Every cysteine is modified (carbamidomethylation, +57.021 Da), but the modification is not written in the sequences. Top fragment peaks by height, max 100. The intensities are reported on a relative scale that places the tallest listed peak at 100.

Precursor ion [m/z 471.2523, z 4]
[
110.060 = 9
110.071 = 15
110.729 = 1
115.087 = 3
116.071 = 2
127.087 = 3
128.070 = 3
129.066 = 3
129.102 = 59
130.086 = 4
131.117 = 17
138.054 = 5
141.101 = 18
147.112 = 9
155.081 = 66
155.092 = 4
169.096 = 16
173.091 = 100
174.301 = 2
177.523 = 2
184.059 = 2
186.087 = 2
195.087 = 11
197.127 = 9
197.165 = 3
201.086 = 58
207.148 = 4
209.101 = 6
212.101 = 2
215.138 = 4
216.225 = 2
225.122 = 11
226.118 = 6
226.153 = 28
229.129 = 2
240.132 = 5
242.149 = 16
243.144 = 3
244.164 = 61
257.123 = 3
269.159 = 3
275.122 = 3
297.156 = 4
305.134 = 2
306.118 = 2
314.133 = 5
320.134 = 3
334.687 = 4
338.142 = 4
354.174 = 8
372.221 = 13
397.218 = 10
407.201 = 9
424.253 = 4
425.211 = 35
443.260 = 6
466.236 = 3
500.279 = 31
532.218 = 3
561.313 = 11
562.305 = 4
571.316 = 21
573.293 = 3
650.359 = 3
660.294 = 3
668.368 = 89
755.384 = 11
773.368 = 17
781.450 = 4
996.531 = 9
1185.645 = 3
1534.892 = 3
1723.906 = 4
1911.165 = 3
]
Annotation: 173.091 = a2, 668.368 = y8, 244.164 = y2, 129.102 = y1-H2O, 201.086 = b2, 425.211 = internal PAGAGA, 500.279 = y6, 226.153 = y2-H2O, 571.316 = y7, 141.101 = internal PA-CO, 773.368 = b7, 242.149 = internal LQ, 169.096 = internal PA, 110.071 = immonium H, 372.221 = y4, 195.087 = internal GH, 147.112 = y1, 354.174 = internal PAGAG, 209.101 = internal HA, 226.118 = internal PAG, 443.260 = y5, 781.450 = y9, 334.687 = y8²⁺, 130.086 = y1-NH3, 297.156 = internal PAGA, 338.142 = internal HAE, 257.123 = internal AGAG, 466.236 = internal HAEK, 275.122 = internal HH, 129.066 = internal AG, 320.134 = internal HAE-H2O, 186.087 = internal QG
Plausible peptides:
1. AELQGHHAEKLPAGAGAPK: very strong, 99%
Modified residues: none
Bonds covered: 10 of 18
Source protein: Tumor necrosis factor ligand superfamily member 13B (TNFSF13B, Q9Y275)
Residues: 81-99
Organism: Homo sapiens
Measured neutral mass: 1880.980 Da
Residues whose order the peaks leave open: A1-E2, L3-H7, A8-K10, G16-A17

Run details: The sample originates from Homo sapiens. The protease used was trypsin. The experiment used HCD for fragmentation.